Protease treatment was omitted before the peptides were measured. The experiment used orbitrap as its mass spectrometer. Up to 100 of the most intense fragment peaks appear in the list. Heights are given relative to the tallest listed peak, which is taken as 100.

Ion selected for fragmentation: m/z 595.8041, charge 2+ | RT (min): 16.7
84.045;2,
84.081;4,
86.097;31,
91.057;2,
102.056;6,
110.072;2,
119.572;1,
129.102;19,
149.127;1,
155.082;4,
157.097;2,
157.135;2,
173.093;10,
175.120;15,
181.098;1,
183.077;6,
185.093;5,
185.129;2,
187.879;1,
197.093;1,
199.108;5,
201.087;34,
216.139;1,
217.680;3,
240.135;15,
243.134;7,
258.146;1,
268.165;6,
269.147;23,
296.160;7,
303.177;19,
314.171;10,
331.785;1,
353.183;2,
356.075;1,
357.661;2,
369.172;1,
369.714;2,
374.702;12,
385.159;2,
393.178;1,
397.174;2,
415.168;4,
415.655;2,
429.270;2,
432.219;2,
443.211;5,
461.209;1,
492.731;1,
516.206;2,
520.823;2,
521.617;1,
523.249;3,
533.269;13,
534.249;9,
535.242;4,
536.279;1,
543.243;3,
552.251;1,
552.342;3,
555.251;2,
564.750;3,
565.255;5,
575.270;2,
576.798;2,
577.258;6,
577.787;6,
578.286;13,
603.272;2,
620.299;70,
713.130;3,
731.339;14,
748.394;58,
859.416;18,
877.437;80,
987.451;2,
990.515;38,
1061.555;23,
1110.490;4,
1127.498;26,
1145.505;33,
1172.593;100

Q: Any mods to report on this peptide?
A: No modification to report.

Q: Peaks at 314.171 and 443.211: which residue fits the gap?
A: The step is 129.040; glutamate (E) has residue mass 129.043 and matches it.

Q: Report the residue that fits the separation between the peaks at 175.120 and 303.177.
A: The difference is 128.057, which corresponds to glutamine (Q), residue mass 128.059.

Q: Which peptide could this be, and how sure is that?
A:
* EAIEKSTEQR (prob. 0.99)

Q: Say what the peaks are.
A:
84.045 imm. E-H2O
84.081 imm. K-NH3
86.097 imm. L/I
102.056 a(1)
157.135 internal AI-CO
173.093 a(2)
175.120 y(1)
183.077 b(2)-H2O
185.129 internal AI
201.087 b(2)
240.135 internal EK-H2O
243.134 internal IE
258.146 internal EK
296.160 b(3)-H2O
303.177 y(2)
314.171 b(3)
374.702 y(6)++
432.219 y(3)
443.211 b(4)
533.269 y(4)
603.272 y(5)-NH3
620.299 y(5)
748.394 y(6)
859.416 y(7)-H2O
877.437 y(7)
990.515 y(8)
1061.555 y(9)

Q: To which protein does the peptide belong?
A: Bridge-like lipid transfer protein family member 3B (BLTP3B, A0JNW5), residues 262 to 271.

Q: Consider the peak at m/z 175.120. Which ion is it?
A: The signal at m/z 175.120 corresponds to y(1), namely the last residue (R), charge 1+.

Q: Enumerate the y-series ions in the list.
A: y1, y2, y3, y4, y5, y6, y7, y8 and y9.